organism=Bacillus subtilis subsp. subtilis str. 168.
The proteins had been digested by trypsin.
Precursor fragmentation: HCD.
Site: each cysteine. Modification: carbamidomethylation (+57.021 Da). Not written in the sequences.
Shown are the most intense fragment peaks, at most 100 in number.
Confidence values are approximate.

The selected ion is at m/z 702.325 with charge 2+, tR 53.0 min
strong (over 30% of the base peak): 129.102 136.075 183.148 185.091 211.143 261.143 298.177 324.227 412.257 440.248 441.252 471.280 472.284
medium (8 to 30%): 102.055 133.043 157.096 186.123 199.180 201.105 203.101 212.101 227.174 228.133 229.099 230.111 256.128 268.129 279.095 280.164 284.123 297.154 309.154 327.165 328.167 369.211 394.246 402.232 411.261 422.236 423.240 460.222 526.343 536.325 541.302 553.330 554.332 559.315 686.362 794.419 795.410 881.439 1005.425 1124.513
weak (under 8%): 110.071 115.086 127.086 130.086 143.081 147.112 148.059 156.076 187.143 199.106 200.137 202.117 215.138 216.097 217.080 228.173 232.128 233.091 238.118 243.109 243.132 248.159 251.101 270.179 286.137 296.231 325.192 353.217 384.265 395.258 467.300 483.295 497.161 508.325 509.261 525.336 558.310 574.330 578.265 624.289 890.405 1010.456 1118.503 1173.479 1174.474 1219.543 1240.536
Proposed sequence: SPTIDEHDFNTK (0.85)
Mods: none
Calculated mass: 1402.6365 Da
Matched intensity: 13%
Bond coverage: 8 of 11
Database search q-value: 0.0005
Species: Bacillus subtilis
Measured neutral mass: 1402.635 Da
Residues whose order the peaks leave open: S1-P2, E6-H7, F9-N10
Fragment annotation:
- 185.091: b2
- 129.102: y1-H2O
- 157.096: a2
- 1005.425: y8
- 268.129: b3-H2O
- 102.055: immonium E
- 110.071: immonium H
- 286.137: b3
- 1219.543: y10
- 130.086: y1-NH3
- 147.112: y1
- 1118.503: y9
- 248.159: y2
- 890.405: y7
- 509.261: y4
- 624.289: y5